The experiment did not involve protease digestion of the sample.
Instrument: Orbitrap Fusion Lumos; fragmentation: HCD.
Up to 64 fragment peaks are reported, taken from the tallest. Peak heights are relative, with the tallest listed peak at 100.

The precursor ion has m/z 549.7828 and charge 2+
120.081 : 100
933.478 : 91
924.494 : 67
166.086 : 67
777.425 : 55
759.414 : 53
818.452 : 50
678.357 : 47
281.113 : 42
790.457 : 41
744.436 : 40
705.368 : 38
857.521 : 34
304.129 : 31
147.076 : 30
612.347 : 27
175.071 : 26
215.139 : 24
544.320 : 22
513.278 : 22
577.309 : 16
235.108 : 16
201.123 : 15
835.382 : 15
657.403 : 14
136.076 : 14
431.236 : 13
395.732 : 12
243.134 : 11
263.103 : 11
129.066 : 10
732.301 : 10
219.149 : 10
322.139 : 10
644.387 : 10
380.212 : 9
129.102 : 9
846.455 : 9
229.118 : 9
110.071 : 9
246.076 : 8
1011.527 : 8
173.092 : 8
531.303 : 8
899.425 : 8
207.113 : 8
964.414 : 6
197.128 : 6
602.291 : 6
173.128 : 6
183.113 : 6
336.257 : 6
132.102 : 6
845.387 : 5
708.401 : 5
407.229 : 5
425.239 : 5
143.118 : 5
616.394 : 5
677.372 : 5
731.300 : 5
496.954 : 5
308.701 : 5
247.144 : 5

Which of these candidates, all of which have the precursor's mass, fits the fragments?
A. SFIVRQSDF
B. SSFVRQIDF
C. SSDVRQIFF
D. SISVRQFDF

B, that is, SSFVRQIDF. Ion matches (b and y): 6 for A, 12 for B, 5 for C and 6 for D.

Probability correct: 99%
Peak identities: 120.08 -> Imm-F; 147.08 -> a2; 166.09 -> y1; 175.07 -> b2; 201.12 -> ID-28 internal; 207.11 -> SF-28 internal; 219.15 -> FV-28 internal; 229.12 -> ID internal; 235.11 -> SF internal; 247.14 -> FV internal; 263.10 -> y2-18; 281.11 -> y2; 304.13 -> b3-18; 322.14 -> b3; 380.21 -> y6-18^2; 513.28 -> RQID internal; 531.30 -> FVRQ internal; 577.31 -> b5; 677.37 -> a6; 678.36 -> y5; 705.37 -> b6; 759.41 -> y6-18; 777.43 -> y6; 790.46 -> a7; 818.45 -> b7; 924.49 -> y7; 933.48 -> b8; 1011.53 -> y8
Another precursor seems to contribute: EILSLIQQR [z=2] - 243.13 -> b2; 431.24 -> y3; 544.32 -> y4; 657.40 -> y5; 744.44 -> y6; 857.52 -> y7